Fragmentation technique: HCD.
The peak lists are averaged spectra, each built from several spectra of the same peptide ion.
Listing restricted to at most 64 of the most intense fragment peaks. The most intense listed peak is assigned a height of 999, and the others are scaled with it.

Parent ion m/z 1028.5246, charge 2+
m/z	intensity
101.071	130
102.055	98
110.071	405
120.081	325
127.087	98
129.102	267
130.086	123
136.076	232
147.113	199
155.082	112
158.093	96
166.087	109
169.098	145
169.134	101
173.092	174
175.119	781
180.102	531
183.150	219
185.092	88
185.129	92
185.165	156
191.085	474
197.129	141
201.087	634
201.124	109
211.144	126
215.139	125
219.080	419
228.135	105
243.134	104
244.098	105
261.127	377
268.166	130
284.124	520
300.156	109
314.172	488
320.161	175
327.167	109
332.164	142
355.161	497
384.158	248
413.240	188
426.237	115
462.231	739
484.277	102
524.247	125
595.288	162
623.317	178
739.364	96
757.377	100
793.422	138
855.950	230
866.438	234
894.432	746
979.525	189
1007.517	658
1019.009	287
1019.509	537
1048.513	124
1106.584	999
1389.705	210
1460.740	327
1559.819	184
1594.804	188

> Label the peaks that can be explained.
y1 166.087, y3 384.158, b2 201.087, b3 314.172, b4 413.240, b5 484.277, b8 757.377, b9 894.432, b10 1007.517, b11 1106.584, b14 1389.705, b15 1460.740, b16 1559.819, y3-CH4SO 320.161, b8-H2O 739.364, a2 173.092, a9 866.438, a10 979.525, int(VAG) 228.135, int(VPA) 268.166, int(PAD) 284.124, int(IM[Oxidation]A) 332.164, int(PADA) 355.161, immonium E 102.055, immonium H 110.071, immonium F 120.081

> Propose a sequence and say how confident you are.
AEIVAGSEHIVPADAVIM[Oxidation]AF (firm, 99%)

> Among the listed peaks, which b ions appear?
b2, b3, b4, b5, b8, b9, b10, b11, b14, b15 and b16.

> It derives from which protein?
Glutamate synthase [NADPH] small chain (gltD, P09832), residues 380 to 399.

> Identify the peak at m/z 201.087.
The peak at m/z 201.087 is assigned to b2, which represents the first 2 residues (AE), charge 1+.

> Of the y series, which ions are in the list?
y1 and y3.